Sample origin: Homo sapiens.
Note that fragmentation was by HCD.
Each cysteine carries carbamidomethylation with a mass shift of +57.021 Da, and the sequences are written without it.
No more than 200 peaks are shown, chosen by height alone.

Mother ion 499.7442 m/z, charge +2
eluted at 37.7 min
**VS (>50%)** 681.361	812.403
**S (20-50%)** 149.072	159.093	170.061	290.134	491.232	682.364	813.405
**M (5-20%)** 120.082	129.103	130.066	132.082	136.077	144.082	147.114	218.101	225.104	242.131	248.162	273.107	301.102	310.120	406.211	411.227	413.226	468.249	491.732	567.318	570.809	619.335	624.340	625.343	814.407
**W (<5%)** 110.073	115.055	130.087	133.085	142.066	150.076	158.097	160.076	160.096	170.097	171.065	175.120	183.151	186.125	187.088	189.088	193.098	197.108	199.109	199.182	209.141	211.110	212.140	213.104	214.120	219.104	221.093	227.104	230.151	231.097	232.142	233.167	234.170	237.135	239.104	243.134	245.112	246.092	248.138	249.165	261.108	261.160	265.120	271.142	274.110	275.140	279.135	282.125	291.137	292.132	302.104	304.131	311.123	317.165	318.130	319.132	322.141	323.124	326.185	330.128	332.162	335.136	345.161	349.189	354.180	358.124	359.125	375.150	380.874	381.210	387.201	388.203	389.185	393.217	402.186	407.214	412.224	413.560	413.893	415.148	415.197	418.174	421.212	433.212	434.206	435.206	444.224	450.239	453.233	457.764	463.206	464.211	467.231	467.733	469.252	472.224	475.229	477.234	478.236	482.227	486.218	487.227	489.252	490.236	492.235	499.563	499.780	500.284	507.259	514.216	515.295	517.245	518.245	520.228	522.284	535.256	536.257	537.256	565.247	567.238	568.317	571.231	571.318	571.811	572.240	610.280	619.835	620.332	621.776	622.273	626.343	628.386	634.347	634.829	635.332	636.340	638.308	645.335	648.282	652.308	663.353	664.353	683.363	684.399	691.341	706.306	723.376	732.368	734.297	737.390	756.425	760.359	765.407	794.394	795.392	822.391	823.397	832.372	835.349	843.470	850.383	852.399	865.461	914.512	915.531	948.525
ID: WMGGVGYTK
Match probability: 0.99
Could also be: none
Modified residues: none
Monoisotopic mass: 997.4691 Da
Precursor mass error: +4.7 ppm
Bond coverage: 8 of 8
Species: Homo sapiens
Observed mass: 997.474 Da
Ion assignments: 681.361 [y7], 812.403 [y8], 159.093 [imm. W], 682.364 [y7 13C], 290.134 [a2], 491.232 [precursor-NH3 2+], 813.405 [y8 13C], 468.249 [y4], 248.162 [y2], 624.340 [y6], 491.732 [precursor-NH3 2+ 13C], 129.103 [y1-H2O], 147.114 [y1], 411.227 [y3], 136.077 [imm. Y], 625.343 [y6 13C], 814.407 [y8 13C2], 567.318 [y5], 663.353 [y7-H2O], 683.363 [y7 13C2], 230.151 [y2-H2O], 160.096 [imm. W 13C], 318.130 [b2], 469.252 [y4 13C], 492.235 [precursor-NH3 2+ 13C2], 291.137 [a2 13C], 130.087 [y1-NH3], 271.142 [internal GGVG], 322.141 [internal GYT], 450.239 [y4-H2O], 794.394 [y8-H2O], 249.165 [y2 13C], 664.353 [y7-H2O 13C], 265.120 [internal YT], 795.392 [y8-H2O 13C], 193.098 [internal GY-CO], 214.120 [internal GGV], 375.150 [b3], 568.317 [y5 13C], 319.132 [b2 13C], 221.093 [internal GY], 393.217 [y3-H2O], 345.161 [internal MGGV], 246.092 [internal MGG], 626.343 [y6 13C2], 421.212 [internal VGYT], 304.131 [internal GYT-H2O]